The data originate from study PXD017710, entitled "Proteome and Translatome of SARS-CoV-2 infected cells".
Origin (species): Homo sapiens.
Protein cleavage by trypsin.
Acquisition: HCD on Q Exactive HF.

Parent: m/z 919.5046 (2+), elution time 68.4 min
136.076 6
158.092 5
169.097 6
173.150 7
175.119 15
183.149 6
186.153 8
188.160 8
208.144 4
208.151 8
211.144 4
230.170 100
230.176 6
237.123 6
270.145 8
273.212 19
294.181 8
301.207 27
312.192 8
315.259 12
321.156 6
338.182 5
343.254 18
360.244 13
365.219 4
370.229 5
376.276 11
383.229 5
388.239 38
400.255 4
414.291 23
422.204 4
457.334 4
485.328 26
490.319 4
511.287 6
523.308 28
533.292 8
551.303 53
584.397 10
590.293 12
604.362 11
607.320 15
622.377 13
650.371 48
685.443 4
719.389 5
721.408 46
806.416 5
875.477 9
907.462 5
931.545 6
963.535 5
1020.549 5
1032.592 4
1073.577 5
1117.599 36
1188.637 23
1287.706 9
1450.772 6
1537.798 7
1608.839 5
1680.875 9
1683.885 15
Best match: (+229.16)-ASYVAPLTAQPATYR
ID confidence: 0.99
Modified residues: a TMT 6/10/11-plex tag on the N-terminus; Elemental formula: C81[13C]4H133N20[15N]O24; Monoisotopic mass: 1836.9937 Da; Share of listed intensity explained: 73%; Cleavages seen: 11 of 14; Protein: RNA-binding protein 14 (RBM14, Q96PK6); Species: Homo sapiens; Stretches of unproven order: A9-Q10, P11-T13
Peak identities: 175.119 [y1], 338.182 [y2], 607.320 [y5], 806.416 [y7], 907.462 [y8], 1020.549 [y9], 1117.599 [y10], 1188.637 [y11], 1287.706 [y12], 1450.772 [y13], 1537.798 [y14], 301.207 [b1], 388.239 [b2], 551.303 [b3], 650.371 [b4], 721.408 [b5], 931.545 [b7], 1032.592 [b8], 158.092 [y1-NH3], 321.156 [y2-NH3], 422.204 [y3-NH3], 590.293 [y5-NH3], 370.229 [b2-H2O], 533.292 [b3-H2O], 273.212 [a1], 360.244 [a2], 523.308 [a3], 622.377 [a4], 169.097 [int(AP)], 183.149 [int(PL-CO)], 211.144 [int(PL)], 270.145 [int(PAT)], 294.181 [int(PLT-H2O)], 312.192 [int(PLT)], 383.229 [int(APLT)], 511.287 [int(PLTAQ)], 136.076 [imm Y], 230.170 [intact tag]